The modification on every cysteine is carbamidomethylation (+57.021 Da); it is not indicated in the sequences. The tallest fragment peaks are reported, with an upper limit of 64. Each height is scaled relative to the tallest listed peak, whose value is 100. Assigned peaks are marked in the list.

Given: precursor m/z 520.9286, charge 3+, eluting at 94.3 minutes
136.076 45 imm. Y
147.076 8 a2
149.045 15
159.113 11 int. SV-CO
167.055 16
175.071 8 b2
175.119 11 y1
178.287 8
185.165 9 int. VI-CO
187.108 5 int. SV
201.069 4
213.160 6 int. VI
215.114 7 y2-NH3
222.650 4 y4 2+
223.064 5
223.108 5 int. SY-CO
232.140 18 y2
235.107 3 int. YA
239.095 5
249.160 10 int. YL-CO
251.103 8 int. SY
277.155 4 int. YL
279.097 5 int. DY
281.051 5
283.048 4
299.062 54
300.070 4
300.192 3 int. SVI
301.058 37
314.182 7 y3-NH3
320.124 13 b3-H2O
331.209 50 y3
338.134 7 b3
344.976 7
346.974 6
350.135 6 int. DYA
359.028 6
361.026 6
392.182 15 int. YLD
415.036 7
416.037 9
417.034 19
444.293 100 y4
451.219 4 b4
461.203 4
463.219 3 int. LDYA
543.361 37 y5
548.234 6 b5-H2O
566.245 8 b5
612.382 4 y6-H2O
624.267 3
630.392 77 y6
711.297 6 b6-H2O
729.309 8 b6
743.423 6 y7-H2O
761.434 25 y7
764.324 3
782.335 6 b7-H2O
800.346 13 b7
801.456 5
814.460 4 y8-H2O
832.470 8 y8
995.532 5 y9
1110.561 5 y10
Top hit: SSYLDYAMSVIVGR [99%]
Precursor mass error: -0.9 ppm
Matched intensity: 72%
Bonds covered: 12 of 13
Protein: DNA gyrase subunit A (gyrA, P0AES4)
Residues: 19-32

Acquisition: Derived from Escherichia coli. Anti-FLAG pulldown with TEV elution; sulfo-SDA crosslinking (50-1000 µM) with UV stimulation at 365 nm; LysC/trypsin digestion; Superdex peptide SEC fractionation; nanoLC on 50 cm EASY-Spray C18; Orbitrap Fusion Lumos DDA with HCD; xiSEARCH. Digestion: trypsin. MS instrument: Orbitrap Fusion Lumos.